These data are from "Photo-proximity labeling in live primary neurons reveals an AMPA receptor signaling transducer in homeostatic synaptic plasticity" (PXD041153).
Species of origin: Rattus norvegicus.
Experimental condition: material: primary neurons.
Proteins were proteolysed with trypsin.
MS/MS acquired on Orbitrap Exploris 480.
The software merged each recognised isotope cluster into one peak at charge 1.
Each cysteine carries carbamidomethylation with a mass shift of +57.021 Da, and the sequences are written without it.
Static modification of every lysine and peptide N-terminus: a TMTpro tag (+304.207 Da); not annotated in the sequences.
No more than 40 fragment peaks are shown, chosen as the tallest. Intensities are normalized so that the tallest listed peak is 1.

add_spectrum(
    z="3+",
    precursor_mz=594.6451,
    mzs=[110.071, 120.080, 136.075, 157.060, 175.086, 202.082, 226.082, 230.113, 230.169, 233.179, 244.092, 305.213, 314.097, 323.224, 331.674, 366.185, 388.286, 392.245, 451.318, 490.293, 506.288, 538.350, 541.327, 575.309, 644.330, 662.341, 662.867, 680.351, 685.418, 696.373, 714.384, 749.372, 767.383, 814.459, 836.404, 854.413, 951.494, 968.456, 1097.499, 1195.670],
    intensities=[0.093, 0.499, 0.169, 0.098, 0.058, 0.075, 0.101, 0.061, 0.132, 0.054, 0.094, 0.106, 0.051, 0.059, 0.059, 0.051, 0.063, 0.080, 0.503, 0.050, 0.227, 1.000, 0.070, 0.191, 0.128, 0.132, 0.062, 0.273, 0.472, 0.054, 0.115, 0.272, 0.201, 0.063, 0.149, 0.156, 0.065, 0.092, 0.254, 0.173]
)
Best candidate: SNSSSSNEFSK
Chance of being right: 0.99
Other contenders: nothing close
Mods: only the fixed ones
Molecular formula: C62[13C]14H122N16[15N]4O28
Monoisotopic mass: 1780.9089 Da
Matched intensity: 75%
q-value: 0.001
Species: Homo sapiens
Precursor neutral mass: 1780.913 Da
Annotation:
538.350: y2
451.318: y1
120.080: immonium F
685.418: y3
680.351: b4
749.372: b5-H2O
1097.499: b8
506.288: b2
767.383: b5
575.309: b3-H2O
854.413: b6
836.404: b6-H2O
662.341: b4-H2O
305.213: cleaved tag
226.082: internal-NE-H2O
244.092: internal-NE
968.456: b7
392.245: b1
202.082: internal-NS
814.459: y4